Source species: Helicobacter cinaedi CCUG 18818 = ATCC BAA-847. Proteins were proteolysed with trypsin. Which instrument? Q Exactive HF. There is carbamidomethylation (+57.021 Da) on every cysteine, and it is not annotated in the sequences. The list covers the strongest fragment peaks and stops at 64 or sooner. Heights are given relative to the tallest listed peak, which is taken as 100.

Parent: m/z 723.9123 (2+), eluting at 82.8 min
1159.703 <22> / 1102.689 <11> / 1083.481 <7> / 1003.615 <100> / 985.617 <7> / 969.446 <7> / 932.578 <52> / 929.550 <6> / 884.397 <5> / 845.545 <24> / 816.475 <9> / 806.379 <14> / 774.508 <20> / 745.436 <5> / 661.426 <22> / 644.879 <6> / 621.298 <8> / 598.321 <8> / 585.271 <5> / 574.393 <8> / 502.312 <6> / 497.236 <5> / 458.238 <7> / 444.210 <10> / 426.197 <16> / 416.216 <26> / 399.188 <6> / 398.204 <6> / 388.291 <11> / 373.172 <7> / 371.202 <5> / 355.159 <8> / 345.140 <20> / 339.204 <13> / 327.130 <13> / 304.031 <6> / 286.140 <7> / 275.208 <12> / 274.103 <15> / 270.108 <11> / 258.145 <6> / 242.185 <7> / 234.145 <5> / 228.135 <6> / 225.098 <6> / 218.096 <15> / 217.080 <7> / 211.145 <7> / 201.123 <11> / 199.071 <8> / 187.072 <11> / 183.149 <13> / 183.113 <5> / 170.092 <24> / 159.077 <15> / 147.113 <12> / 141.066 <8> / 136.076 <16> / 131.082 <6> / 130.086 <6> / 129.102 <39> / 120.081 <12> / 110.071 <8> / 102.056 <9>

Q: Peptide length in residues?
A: 15 amino acid residues.

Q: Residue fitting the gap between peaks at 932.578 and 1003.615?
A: Gap 71.037: alanine (A), residue mass 71.037.

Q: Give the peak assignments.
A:
m/z 147.113: y1
m/z 275.208: y2
m/z 388.291: y3
m/z 574.393: y5
m/z 661.426: y6
m/z 774.508: y7
m/z 845.545: y8
m/z 932.578: y9
m/z 1003.615: y10
m/z 502.312: y10 2+
m/z 1102.689: y11
m/z 1159.703: y12
m/z 644.879: y13 2+
m/z 159.077: b2
m/z 345.140: b4
m/z 444.210: b5
m/z 129.102: y1-H2O
m/z 130.086: y1-NH3
m/z 141.066: b2-H2O
m/z 270.108: b3-H2O
m/z 327.130: b4-H2O
m/z 426.197: b5-H2O
m/z 497.236: b6-H2O
m/z 131.082: a2
m/z 416.216: a5
m/z 183.113: IS-H2O internal
m/z 187.072: EG internal
m/z 199.071: SE-H2O internal
m/z 201.123: IS internal
m/z 217.080: SE internal
m/z 228.135: GVA internal
m/z 242.185: LK internal
m/z 258.145: VAS internal
m/z 274.103: SEG internal
m/z 286.140: EGV internal
m/z 373.172: SEGV internal
m/z 102.056: immonium E

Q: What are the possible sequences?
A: ASEGVASAISSVLKK (confidence 0.99)

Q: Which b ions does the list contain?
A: b2, b4 and b5.

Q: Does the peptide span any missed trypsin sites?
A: 1, located after K14.

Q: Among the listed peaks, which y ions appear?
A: y1, y2, y3, y5, y6, y7, y8, y9, y10, y11, y12 and y13.